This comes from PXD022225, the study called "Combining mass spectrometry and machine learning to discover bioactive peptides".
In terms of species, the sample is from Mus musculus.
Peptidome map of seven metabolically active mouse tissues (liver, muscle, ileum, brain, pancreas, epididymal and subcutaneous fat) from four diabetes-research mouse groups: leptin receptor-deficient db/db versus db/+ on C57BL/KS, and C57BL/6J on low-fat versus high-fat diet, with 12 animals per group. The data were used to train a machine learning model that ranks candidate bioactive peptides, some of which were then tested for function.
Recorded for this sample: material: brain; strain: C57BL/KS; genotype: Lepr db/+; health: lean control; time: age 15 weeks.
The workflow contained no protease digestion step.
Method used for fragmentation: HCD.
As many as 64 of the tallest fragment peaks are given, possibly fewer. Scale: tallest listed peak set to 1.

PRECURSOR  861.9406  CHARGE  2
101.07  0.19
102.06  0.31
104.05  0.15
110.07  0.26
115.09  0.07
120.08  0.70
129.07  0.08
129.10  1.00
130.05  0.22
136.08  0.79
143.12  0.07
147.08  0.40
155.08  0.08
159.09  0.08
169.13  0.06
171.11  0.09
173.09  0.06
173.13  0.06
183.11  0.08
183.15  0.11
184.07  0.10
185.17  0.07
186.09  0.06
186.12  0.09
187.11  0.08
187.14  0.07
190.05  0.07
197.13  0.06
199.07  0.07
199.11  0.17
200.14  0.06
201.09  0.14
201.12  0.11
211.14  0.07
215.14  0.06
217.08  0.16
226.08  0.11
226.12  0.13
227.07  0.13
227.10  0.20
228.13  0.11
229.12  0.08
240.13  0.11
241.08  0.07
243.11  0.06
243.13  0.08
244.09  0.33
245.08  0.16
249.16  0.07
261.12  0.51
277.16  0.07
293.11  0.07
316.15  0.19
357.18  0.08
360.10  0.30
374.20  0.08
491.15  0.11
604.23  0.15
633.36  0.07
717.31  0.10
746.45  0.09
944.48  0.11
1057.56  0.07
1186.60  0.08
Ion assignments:
ion	m/z
Q immonium	101.07
E immonium	102.06
M immonium	104.05
y1-H2O	129.07
y1-NH3	130.05
Y immonium	136.08
y1	147.08
a2	217.08
b2-H2O	227.07
y2-H2O	243.11
y2-NH3	244.09
b2	245.08
y2	261.12
y3-NH3	357.18
b3	360.10
y3	374.20
b4	491.15
b5	604.23
b6	717.31
b8	944.48
b9	1057.56
b10	1186.60
Match: DEDMLLKVLEYLNQ, secure, 99%
Modified residues: none | Formula: C76H123N17O26S | Share of listed intensity explained: 46% | Cleavages seen: 11 of 13 | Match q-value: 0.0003 | Protein: Secretogranin-2 (Scg2, Q03517) | Location: 586-599 | Species: Mus musculus | Neutral mass: 1721.867 Da